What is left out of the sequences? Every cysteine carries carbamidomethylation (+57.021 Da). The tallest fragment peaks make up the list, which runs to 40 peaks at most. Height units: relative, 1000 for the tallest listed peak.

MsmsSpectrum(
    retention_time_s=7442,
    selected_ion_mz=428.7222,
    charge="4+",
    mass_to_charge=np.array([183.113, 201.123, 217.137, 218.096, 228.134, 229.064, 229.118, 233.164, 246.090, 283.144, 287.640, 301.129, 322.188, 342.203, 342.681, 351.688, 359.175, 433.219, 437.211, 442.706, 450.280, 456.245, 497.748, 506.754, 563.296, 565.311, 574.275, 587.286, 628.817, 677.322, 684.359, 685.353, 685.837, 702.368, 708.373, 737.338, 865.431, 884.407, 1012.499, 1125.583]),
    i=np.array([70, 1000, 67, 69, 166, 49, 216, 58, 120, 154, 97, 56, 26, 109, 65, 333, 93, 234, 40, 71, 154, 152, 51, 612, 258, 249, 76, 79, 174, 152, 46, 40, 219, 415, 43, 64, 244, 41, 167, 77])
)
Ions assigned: y3 at 450.28; y4 at 565.31; y5 at 702.37; y5++ at 351.69; y6 at 865.43; y6++ at 433.22; y7 at 1012.50; y7++ at 506.75; y8 at 1125.58; y8++ at 563.30; y9++ at 628.82; y10++ at 685.84; b2 at 229.12; b3 at 342.20; b4 at 456.25; b5 at 587.29; y5-H2O at 684.36; y5-H2O++ at 342.68; y7-H2O++ at 497.75; y10-NH3++ at 677.32; a2 at 201.12; int(NM-CO) at 218.10; int(IN) at 228.13; int(NM) at 246.09; int(YH) at 301.13; int(INM) at 359.18
Plausible peptides:
1. DIINMLFYHDRFK - very strong, 99%
Bond coverage: 9 of 12
Protein's organism: Homo sapiens
Order not fixed by the main ion series: D1-I2, R11-K13

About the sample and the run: In terms of species, the sample is from Homo sapiens. Sample details: run type: fraction series; material: cell lysate tryptic digest; method: 2D SCX-RP UHPLC-MS/MS, long gradients; fraction: SCX 100 mM salt step. The sample was digested using trypsin. The peptide ions were fragmented by HCD.